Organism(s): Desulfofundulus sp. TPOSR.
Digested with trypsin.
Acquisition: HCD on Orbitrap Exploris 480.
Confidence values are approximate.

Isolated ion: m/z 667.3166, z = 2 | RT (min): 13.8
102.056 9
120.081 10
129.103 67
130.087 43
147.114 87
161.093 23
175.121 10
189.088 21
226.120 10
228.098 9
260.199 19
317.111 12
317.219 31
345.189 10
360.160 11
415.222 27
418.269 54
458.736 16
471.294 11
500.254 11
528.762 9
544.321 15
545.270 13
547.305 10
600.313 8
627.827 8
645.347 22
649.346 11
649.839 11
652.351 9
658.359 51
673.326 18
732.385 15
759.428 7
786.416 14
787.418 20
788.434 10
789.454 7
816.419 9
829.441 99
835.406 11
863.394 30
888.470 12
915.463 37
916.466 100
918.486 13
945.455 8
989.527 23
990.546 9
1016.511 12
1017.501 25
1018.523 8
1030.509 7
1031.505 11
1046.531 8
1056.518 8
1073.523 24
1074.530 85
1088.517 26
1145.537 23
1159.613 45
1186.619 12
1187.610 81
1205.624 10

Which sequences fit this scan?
{"TSGGDSPGMNAAIR": 0.99}

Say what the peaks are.
y9 at 916.47, y8 at 829.44, y8(2+) at 415.22, y11 at 1088.52, y12 at 1145.54, a2 at 161.09, b2 at 189.09, y9(2+) at 458.74, y7 at 732.39, y5 at 544.32, internal SGGD at 317.11, y10 at 1031.51, y1 at 175.12, b3-H2O at 228.10